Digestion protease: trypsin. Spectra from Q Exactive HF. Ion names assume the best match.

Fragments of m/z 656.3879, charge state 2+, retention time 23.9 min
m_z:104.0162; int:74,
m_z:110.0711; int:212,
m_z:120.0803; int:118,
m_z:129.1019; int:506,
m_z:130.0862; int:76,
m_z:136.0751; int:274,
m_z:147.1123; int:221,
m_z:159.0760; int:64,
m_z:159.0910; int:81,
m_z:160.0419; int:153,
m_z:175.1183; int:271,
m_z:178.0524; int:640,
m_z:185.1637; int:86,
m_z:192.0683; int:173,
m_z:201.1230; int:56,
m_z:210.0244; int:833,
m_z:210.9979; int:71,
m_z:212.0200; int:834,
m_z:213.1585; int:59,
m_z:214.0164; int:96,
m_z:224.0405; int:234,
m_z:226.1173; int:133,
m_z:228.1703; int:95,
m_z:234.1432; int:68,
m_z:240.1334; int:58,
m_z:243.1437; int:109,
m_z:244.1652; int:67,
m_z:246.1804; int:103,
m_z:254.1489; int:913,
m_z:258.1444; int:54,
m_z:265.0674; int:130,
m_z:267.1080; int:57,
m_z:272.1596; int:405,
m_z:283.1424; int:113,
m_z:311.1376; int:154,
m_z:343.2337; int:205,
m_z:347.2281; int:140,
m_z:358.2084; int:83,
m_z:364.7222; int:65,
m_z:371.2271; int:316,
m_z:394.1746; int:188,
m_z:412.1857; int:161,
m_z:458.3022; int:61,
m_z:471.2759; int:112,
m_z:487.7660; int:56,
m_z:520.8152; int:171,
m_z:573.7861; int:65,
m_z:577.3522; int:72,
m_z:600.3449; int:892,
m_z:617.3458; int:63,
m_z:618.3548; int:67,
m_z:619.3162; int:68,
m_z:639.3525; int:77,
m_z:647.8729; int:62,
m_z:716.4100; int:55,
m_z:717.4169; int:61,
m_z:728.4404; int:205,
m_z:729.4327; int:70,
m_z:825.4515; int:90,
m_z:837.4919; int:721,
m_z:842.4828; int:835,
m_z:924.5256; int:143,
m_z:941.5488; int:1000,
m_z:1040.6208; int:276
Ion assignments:
159.0760  b(2)
175.1183  y(1)
185.1637  int(LV-CO)
201.1230  int(SL)
213.1585  int(LV)
226.1173  int(PQ)
243.1437  int(NK)
244.1652  a(3)
254.1489  b(3)-H2O
272.1596  b(3)
343.2337  a(4)
358.2084  y(3)-NH3
364.7222  y(6)^2
371.2271  b(4)
471.2759  y(8)^2
520.8152  y(9)^2
577.3522  y(10)^2
600.3449  y(5)
647.8729  prec-NH3^2
728.4404  y(6)
825.4515  y(7)-NH3
842.4828  y(7)
924.5256  y(8)-NH3
941.5488  y(8)
1040.6208  y(9)
Sequence: GTLVVNKPQSLR [very high, 99%]
Mods: none
Calculated mass: 1310.7670 Da
Error: -4.4 ppm
Bonds covered: 7 of 11
Neutral mass: 1310.761 Da
Residues whose order the peaks leave open: G1-T2, P8-L11